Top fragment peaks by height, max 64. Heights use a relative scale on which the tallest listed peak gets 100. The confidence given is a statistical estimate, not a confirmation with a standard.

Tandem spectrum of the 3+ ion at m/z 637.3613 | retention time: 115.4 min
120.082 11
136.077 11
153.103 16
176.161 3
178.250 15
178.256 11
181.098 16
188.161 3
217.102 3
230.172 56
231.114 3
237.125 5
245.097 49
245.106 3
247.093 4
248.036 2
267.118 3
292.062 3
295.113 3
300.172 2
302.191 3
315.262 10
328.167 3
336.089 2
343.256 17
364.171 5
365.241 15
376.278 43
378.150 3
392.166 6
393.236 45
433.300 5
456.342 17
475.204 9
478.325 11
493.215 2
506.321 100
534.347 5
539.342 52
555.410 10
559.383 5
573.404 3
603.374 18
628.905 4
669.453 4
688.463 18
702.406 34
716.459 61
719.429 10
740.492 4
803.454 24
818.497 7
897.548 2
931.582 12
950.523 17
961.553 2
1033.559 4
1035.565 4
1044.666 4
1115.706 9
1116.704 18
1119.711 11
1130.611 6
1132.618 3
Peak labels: 376.28 = y(1); 539.34 = y(2); 702.41 = y(3); 803.45 = y(4); 950.52 = y(5); 393.24 = b(1); 506.32 = b(2); 603.37 = b(3); 716.46 = b(4); 1033.56 = y(6)-64; 1130.61 = y(7)-64; 365.24 = a(1); 478.33 = a(2); 688.46 = a(4); 217.10 = internal-PM(ox)-28; 245.10 = internal-PM(ox); 267.12 = internal-M(ox)F-28; 295.11 = internal-M(ox)F; 392.17 = internal-PM(ox)F; 493.22 = internal-PM(ox)FT; 120.08 = imm. F; 136.08 = imm. Y; 230.17 = tag ion
Peptide: (tmt)-YIPIPM(ox)FTYYK(tmt) - 0.85; (tmt)-YIPIP(ox)MFTYYK(tmt) - 0.15
Localization is not certain.
Modifications: a TMT 6/10/11-plex tag on the N-terminus, oxidation on M6 and a TMT 6/10/11-plex tag on K11
Molecular formula: C89[13C]8H142N14[15N]2O21S
Theoretical neutral mass: 1909.0465 Da
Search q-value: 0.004
Protein match: DegT/DnrJ/EryC1/StrS aminotransferase (Dhaf_1037, B8FZM3)
Residues: 330-340
Taxon: Desulfitobacterium hafniense
Measured neutral mass: 1909.062 Da
Peptide ends: one end was not made by the enzyme
Order taken from the database: P5-M6

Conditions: The biological material was derived from Desulfitobacterium hafniense DCB-2. The sample: strain: DCB-2; material: cells; extract: OFF-Gel peptide fraction; fraction: 12. Digested with trypsin. Mass spectrometer Orbitrap Fusion Lumos, fragmentation HCD.